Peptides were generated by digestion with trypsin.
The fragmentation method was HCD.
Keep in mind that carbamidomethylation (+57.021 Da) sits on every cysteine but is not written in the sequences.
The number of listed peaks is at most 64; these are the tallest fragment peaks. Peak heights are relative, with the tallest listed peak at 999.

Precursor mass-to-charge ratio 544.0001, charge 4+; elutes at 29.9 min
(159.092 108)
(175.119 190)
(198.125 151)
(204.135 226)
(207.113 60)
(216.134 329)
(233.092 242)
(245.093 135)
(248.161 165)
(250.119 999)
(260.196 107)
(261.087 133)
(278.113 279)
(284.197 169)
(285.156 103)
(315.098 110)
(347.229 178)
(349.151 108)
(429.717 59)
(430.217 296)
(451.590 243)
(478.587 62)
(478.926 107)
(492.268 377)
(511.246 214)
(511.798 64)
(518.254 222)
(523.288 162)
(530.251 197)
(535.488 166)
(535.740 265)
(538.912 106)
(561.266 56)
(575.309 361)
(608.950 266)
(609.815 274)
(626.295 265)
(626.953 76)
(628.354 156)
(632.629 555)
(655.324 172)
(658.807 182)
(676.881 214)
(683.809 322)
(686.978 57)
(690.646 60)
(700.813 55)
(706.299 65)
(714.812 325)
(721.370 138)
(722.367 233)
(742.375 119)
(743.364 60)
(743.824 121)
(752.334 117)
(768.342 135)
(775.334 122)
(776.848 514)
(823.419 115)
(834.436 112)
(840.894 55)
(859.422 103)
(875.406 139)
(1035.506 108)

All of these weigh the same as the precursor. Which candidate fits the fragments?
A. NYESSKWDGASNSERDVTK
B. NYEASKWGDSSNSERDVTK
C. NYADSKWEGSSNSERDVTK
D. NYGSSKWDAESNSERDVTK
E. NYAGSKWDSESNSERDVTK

Choice E, NYAGSKWDSESNSERDVTK.

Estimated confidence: 0.99
Ions assigned:
159.092 immonium W
248.161 y2
250.119 a2
261.087 b2-NH3
278.113 b2
347.229 y3
349.151 b3
518.254 y9²⁺
608.950 y16³⁺
626.295 y11²⁺
632.629 y17³⁺
683.809 y12²⁺
686.978 y18³⁺
768.342 y13-NH3²⁺
776.848 y13²⁺
834.436 y7
840.894 y14²⁺
875.406 y15-H2O²⁺
1035.506 y9